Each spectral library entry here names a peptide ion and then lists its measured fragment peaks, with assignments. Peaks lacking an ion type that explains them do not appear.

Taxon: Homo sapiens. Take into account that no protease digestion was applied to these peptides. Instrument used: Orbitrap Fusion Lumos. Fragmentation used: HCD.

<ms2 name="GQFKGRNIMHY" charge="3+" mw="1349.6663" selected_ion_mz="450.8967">
<Mz>110.071 120.081 136.076 169.061 182.081 186.087 319.141 445.222 445.717 509.765 583.301 585.304 788.412 890.435 1032.542</Mz>
<h>0.971 0.572 1.000 0.360 0.496 0.382 0.458 0.116 0.233 0.284 0.552 0.197 0.213 0.137 0.137</h>
<label>"imm. H" "imm. F" "imm. Y" "b2-NH3" "y1" "b2" "y2" "prec-NH3+++" "y7++" "y8++" "y9++" "b10++" "b7" "y7" "b9"</label>
</ms2>
Certainty: 99%

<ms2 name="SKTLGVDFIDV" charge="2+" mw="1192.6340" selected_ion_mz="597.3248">
<Mz>118.086 120.081 215.103 215.139 216.134 229.118 233.113 233.165 235.108 261.160 263.103 272.124 317.182 343.234 346.197 371.229 376.187 412.256 419.193 430.266 487.290 491.214 558.360 568.345 586.356 683.372 701.384 820.458 830.441 848.451 933.541 943.525 961.536 1058.550 1076.563</Mz>
<h>0.281 0.309 0.183 0.043 0.149 0.167 1.000 0.079 0.155 0.050 0.284 0.051 0.071 0.052 0.058 0.120 0.160 0.059 0.072 0.132 0.059 0.109 0.058 0.123 0.396 0.066 0.451 0.076 0.201 0.696 0.089 0.147 0.301 0.043 0.388</h>
<label>"y1" "imm. F" "y2-H2O" "int TL" "b2" "int ID" "y2" "int FI-CO" "int DF-CO" "int FI" "int DF" "int GVD" "b3" "int KTL" "y3" "int TLGV" "int DFI" "b4-H2O" "int GVDF" "b4" "b5" "int DFID" "a6" "b6-H2O" "b6" "b7-H2O" "b7" "a8" "b8-H2O" "b8" "a9" "b9-H2O" "b9" "b10-H2O" "b10"</label>
</ms2>
Certainty: 99%

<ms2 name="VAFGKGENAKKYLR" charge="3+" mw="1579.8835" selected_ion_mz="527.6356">
<Mz>120.081 136.076 143.118 171.113 175.119 186.124 200.139 290.184 421.910 446.772 451.266 470.933 494.612 521.964 539.804 579.362 603.852 623.850 632.362 696.893 697.387 705.896 707.457 741.415 778.492 892.537 1078.600</Mz>
<h>0.179 0.037 0.234 0.219 0.071 0.073 0.073 0.036 0.063 0.040 0.132 0.606 0.501 0.050 0.239 0.223 0.186 0.057 0.648 0.083 0.111 1.000 0.071 0.414 0.036 0.063 0.150</h>
<label>"imm. F" "imm. Y" "a2" "b2" "y1" "int GK" "int AK" "y4++" "y11+++" "y7++" "y3" "y12+++" "y13+++" "prec-NH3+++" "y9++" "y4" "y10++" "y11-NH3++" "y11++" "y12-H2O++" "y12-NH3++" "y12++" "y5" "y13++" "y6" "y7" "y9"</label>
</ms2>
Certainty: 99%

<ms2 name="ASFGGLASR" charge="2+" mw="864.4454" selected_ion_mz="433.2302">
<Mz>120.081 131.082 158.092 159.076 175.119 177.102 205.097 207.113 217.097 228.134 235.108 243.639 245.124 262.118 262.151 288.134 292.129 299.172 316.162 333.188 354.195 446.272 486.270 503.294 542.306 543.289 560.315 707.384 776.404 794.416</Mz>
<h>0.457 0.081 0.013 0.083 0.037 0.031 0.061 0.128 0.014 0.012 0.025 0.017 0.014 0.036 0.032 0.044 0.014 0.011 0.022 0.139 0.061 0.063 0.027 0.323 0.013 0.014 1.000 0.391 0.026 0.078</h>
<label>"imm. F" "a2" "y1-NH3" "b2" "y1" "int FG-CO" "int FG" "int SF-CO" "int SF-H2O" "int GGL" "int SF" "y5-NH3++" "y2-NH3" "int FGG" "y2" "b3-H2O" "int SFG" "int GGLA" "y3-NH3" "y3" "y7++" "y4" "y5-NH3" "y5" "y6-H2O" "y6-NH3" "y6" "y7" "y8-H2O" "y8"</label>
</ms2>
Certainty: 99%